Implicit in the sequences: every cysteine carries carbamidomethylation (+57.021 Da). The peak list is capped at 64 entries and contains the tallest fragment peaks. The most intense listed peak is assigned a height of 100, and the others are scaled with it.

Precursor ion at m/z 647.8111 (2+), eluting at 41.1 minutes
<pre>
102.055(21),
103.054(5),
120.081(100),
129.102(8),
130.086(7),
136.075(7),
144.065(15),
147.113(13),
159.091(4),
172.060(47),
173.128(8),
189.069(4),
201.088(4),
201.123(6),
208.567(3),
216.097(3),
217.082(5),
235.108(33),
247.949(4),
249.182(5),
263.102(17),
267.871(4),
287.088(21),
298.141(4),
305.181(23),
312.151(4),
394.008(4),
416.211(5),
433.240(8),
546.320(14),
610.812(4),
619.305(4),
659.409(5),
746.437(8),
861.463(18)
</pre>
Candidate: [+42.0106]-EDFDSLLQSAK
Estimated probability: 99%
Formula: C56H87N13O22; Mass error: -0.9 ppm; Matched intensity: 84%; Bond coverage: 9 of 10; Protein: Amino acid transporter heavy chain SLC3A2 (SLC3A2, P08195); Protein positions: 288-298; Neutral mass: 1293.608 Da
Fragment matches: y(1) = 147.113, y(3) = 305.181, y(4) = 433.240, y(5) = 546.320, y(6) = 659.409, y(7) = 746.437, y(8) = 861.463, b(1) = 172.060, b(2) = 287.088, y(1)-H2O = 129.102, y(1)-NH3 = 130.086, y(2)-NH3 = 201.123, y(4)-NH3 = 416.211, a(1) = 144.065, int QS = 216.097, int DF-CO = 235.108, int DF = 263.102, imm E = 102.055, imm F = 120.081

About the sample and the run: Sample from Homo sapiens. Sample details: run type: fraction series; material: post-mortem brain tissue; clinical group: dementia; fraction: ERLIC fraction 16. The proteins were cleaved with trypsin. The technique used to fragment the peptides was HCD.